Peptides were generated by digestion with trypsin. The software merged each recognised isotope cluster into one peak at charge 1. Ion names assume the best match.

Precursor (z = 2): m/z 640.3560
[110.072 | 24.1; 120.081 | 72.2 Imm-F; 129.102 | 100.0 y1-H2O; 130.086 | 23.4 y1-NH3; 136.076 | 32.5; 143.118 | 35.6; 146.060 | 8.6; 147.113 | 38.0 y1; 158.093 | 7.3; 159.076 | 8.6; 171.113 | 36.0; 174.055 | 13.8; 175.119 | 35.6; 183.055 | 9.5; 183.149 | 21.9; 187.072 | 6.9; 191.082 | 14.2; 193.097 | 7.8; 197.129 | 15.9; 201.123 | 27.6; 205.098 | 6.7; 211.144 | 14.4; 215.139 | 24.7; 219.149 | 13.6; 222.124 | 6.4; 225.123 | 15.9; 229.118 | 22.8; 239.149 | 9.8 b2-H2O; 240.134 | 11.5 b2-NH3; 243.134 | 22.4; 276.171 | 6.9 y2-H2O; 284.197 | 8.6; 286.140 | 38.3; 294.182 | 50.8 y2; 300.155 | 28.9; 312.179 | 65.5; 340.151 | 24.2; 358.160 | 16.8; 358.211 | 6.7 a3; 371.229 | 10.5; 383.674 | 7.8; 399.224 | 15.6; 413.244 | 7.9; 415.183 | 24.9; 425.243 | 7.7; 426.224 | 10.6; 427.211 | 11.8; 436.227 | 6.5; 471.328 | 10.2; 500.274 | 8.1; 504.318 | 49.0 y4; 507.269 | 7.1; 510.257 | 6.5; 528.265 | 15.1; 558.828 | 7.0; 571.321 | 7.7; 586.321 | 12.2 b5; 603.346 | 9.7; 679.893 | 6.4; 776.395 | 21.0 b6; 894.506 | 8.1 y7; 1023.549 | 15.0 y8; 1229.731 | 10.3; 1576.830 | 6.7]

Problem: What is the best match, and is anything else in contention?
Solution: KQESLW(+3.99)PIFK [0.90]

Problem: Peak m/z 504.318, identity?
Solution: The ion at m/z 504.318 is y4, corresponding to the last 4 residues (PIFK), charge 1+.

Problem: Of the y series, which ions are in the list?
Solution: y1, y2, y4, y7 and y8.